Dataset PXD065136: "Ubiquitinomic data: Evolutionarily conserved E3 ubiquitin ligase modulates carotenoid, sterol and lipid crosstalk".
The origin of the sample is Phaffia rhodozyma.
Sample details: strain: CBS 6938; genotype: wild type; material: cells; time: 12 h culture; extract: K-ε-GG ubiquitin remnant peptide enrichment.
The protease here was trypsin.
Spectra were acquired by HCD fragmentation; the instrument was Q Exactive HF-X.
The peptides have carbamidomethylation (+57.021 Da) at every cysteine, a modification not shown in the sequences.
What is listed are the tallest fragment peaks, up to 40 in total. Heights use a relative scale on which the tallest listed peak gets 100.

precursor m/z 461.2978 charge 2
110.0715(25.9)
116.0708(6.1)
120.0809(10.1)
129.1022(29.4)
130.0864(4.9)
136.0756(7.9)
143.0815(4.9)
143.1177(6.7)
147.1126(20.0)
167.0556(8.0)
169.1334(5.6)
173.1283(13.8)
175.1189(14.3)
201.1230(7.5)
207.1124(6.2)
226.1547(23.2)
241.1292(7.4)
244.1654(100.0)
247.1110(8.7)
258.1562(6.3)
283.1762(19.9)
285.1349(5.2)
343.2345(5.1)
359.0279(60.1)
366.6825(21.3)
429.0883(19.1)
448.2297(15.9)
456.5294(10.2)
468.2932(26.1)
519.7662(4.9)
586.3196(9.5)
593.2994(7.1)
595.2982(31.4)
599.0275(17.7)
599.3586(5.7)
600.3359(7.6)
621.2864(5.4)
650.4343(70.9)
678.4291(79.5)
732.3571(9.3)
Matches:
1) TRPLPIPK	0.99
Theoretical neutral mass: 920.5807 Da
Mass error: +0.3 ppm
Intensity explained: 52%
Backbone bonds with an ion: 5 of 7
Protein's organism: Phaffia rhodozyma
Observed mass: 920.581 Da
Labelled peaks: [(244.1654, "y2"), (678.4291, "b6"), (650.4343, "a6"), (129.1022, "y1-H2O"), (468.2932, "b4"), (226.1547, "y2-H2O"), (147.1126, "y1"), (283.1762, "b5(2+)"), (241.1292, "b2-NH3"), (258.1562, "b2"), (130.0864, "y1-NH3")]